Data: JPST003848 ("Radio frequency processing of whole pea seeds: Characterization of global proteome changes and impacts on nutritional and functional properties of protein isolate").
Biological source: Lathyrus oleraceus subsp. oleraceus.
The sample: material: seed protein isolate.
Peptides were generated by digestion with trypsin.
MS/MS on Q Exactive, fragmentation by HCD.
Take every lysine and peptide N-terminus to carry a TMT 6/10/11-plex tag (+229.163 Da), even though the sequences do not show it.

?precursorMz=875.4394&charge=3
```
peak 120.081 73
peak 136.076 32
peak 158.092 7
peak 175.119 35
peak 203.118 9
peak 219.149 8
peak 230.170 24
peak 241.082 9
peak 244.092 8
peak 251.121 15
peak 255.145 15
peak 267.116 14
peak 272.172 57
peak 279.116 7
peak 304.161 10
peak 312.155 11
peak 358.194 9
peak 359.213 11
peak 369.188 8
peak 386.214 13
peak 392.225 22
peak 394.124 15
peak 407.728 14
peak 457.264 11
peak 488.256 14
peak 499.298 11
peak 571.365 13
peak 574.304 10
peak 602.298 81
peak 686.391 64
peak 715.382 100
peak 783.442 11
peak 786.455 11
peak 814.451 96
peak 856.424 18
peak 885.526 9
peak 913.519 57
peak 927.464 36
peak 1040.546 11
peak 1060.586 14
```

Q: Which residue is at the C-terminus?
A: Arginine, R.

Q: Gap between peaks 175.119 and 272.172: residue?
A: gap=97.053; residue=proline (P); residue mass=97.053

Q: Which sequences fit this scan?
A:
1. EENIVVFMYDDIANNELNPR, probability 90%

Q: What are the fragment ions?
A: 120.081 (immonium F); 136.076 (immonium Y); 158.092 (y1-NH3); 175.119 (y1); 230.170 (cleaved tag); 244.092 (internal-EN); 251.121 (internal-FM-CO); 255.145 (y2-NH3); 272.172 (y2); 279.116 (internal-FM); 359.213 (b1); 369.188 (y3-NH3); 386.214 (y3); 394.124 (internal-YDD); 488.256 (b2); 499.298 (y4); 574.304 (a3); 602.298 (b3); 715.382 (b4); 786.455 (a5); 814.451 (b5); 856.424 (y7); 885.526 (a6); 913.519 (b6); 927.464 (y8); 1040.546 (y9); 1060.586 (b7)

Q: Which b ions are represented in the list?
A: b1, b2, b3, b4, b5, b6 and b7.

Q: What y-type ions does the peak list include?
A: y1, y2, y3, y4, y7, y8 and y9.